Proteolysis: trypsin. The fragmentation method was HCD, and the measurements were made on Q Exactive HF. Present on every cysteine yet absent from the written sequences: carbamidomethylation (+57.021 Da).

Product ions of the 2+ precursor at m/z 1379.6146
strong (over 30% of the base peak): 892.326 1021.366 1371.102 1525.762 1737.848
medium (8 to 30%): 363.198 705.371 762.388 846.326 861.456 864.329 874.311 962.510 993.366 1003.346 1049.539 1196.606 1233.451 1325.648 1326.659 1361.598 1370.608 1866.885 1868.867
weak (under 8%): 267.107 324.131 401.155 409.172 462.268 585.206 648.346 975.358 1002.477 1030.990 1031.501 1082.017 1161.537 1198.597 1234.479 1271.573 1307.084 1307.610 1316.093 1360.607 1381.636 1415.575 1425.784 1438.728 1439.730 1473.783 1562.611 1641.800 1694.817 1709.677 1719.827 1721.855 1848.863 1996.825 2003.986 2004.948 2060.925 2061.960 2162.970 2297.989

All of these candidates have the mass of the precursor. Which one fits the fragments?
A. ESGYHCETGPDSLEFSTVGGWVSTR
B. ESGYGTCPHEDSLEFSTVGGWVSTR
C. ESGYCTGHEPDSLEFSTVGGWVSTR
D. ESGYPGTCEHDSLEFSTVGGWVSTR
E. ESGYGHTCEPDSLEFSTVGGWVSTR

Best fit: C

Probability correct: 0.99
Annotated peaks:
mz,ion
1737.85,y16
1021.37,b9
1371.10,precursor-NH3²⁺
892.33,b8
1525.76,y14
762.39,y7
1370.61,precursor-H2O²⁺
1866.89,y17
1196.61,y11
1003.35,b9-H2O
864.33,a8
1049.54,y10
874.31,b8-H2O
1326.66,y12+i
861.46,y8
1325.65,y12
962.51,y9
363.20,y3
1233.45,b11
846.33,b15-H2O²⁺
705.37,y6
462.27,y4
1271.57,y23²⁺
1439.73,y13+i
1848.86,y17-H2O
1562.61,b14
1438.73,y13
648.35,y5
1719.83,y16-H2O
324.13,int GHE
1161.54,y21²⁺
1002.48,y18²⁺
267.11,int HE
1709.68,b15
1030.99,y19²⁺
1996.83,b18